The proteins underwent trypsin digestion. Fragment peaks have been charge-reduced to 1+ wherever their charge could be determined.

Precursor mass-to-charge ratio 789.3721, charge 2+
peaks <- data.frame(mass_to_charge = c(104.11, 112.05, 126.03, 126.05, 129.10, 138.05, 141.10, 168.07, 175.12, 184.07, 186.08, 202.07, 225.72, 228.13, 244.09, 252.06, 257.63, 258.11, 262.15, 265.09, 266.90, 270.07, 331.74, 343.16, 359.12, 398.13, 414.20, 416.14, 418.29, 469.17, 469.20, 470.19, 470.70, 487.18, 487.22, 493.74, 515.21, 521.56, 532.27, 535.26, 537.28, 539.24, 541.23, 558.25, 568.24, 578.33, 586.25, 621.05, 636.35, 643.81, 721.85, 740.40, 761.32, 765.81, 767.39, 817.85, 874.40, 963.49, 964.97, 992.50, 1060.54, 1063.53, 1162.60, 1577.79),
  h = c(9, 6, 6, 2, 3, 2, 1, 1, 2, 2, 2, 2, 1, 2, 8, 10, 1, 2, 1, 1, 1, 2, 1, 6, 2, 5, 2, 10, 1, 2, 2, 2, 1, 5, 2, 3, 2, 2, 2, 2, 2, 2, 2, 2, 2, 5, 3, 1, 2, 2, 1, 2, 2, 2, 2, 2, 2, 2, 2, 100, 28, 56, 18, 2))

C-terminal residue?
That is arginine (R).

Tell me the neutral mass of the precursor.
Result 1576.730 Da; calc: (m/z − 1.00728) × 2.

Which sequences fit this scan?
GDDGAVAPQMVQFSR (0.99)

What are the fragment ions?
175.12,y(1)
228.13,VQ internal
244.09,DGA internal
262.15,y(2)
270.07,b(3)-H2O
343.16,DGAV internal
359.12,DDGA internal
398.13,b(5)-H2O
416.14,b(5)
487.22,a(6)
515.21,b(6)
532.27,y(9)(2+)
537.28,y(4)
558.25,a(7)
568.24,b(7)-H2O
586.25,b(7)
636.35,y(5)
767.39,y(6)
992.50,y(8)
1063.53,y(9)
1162.60,y(10)

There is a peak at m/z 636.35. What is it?
m/z 636.35 is due to y(5), that is, the last 5 residues (VQFSR), charge 1+.

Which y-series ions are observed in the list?
y1, y2, y4, y5, y6, y8, y9 and y10.

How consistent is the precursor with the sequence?
The calculated m/z comes out at 789.3725, for an error of -0.5 ppm.

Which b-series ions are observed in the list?
b5, b6 and b7.